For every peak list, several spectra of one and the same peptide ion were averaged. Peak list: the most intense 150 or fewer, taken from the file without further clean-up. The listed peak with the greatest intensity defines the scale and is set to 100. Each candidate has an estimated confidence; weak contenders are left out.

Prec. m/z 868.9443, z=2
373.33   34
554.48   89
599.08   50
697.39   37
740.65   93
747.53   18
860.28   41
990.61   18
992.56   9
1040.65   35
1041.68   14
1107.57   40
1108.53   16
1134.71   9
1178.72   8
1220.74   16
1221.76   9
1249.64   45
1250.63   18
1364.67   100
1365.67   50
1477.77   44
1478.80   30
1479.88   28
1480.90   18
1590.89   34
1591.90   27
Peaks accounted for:
mz,ion
373.33,y3 +LLK
747.53,y7
1040.65,y10 +PPV
599.08,y11^2 +R
1479.88,y14 +PAD
740.65,y14^2
697.39,b7
990.61,b10 +PPV
1134.71,b12 +SG
1249.64,b13 +D
1364.67,b14 +D
1477.77,b15 +L
1590.89,b16 +L
1178.72,y11-H2O
860.28,p-H2O^2
1041.68,y10 13C
1250.63,b13 13C
1365.67,b14 13C
1478.80,b15 13C
1480.90,y14 13C
1591.90,b16 13C
Candidate peptides:
1) DAAPADRPPVSGDDLLK (high, 99%)
Modified residues: none
Molecular formula: C74H121N21O27
Calculated mass: 1735.8741 Da

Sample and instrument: Derived from Zea mays. Fragmented by HCD. Low-resolution MS/MS; allow 0.5 m/z on fragment masses.